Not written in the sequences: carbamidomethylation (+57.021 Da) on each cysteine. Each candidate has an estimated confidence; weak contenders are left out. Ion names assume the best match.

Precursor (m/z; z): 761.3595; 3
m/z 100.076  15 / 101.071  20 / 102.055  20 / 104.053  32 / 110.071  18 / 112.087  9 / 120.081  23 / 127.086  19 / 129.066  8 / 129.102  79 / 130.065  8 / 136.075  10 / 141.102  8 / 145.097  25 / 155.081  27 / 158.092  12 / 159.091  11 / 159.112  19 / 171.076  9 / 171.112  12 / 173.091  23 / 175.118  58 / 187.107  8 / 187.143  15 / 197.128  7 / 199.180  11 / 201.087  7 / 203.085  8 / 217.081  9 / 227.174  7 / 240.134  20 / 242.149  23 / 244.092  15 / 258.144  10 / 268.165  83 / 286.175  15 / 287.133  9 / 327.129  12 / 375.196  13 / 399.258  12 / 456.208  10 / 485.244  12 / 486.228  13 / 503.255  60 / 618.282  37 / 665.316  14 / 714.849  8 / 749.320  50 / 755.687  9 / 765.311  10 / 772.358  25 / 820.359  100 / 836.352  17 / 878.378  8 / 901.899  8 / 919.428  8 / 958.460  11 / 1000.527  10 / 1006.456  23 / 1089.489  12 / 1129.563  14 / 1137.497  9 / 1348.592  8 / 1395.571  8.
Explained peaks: 175.118 (y1); 375.196 (y3); 503.255 (y4); 618.282 (y5); 749.320 (y6); 820.359 (y7); 919.428 (y8); 1006.456 (y9); 878.378 (y15 2+); 173.091 (b2); 286.175 (b3); 399.258 (b4); 1000.527 (b9); 1129.563 (b10); 158.092 (y1-NH3); 287.133 (y2-NH3); 485.244 (y4-H2O); 486.228 (y4-NH3); 1089.489 (y10-CH4SO); 155.081 (b2-H2O); 268.165 (b3-H2O); 145.097 (a2); 755.687 (parent-NH3 3+); 159.112 (int(SV-CO)); 171.112 (int(VA)); 187.107 (int(SV)); 199.180 (int(LL-CO)); 201.087 (int(AE)); 203.085 (int(AM)); 217.081 (int(SE)); 227.174 (int(LL)); 240.134 (int(EK-H2O)); 242.149 (int(LQ)); 244.092 (int(DQ)); 258.144 (int(EK)); 101.071 (imm Q); 102.055 (imm E); 104.053 (imm M); 112.087 (imm R-NH3)
Top hit: ATLLQSEKEEM[Oxidation]SVAMDQAER
Match confidence: 0.99
Modifications: oxidation on M11; Share of listed intensity explained: 70%; Bonds covered: 14 of 19; Stretches of unproven order: A1-T2, S6-E9, A18-E19

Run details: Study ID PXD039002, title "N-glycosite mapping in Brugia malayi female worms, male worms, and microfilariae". The origin of the sample is Brugia malayi. Sample conditions: material: whole worms; time: adult male; treatment: PNGase F deglycosylation in 18O water; extract: total tryptic peptides (no enrichment). Digested with trypsin. Mass spectrometer: Q Exactive.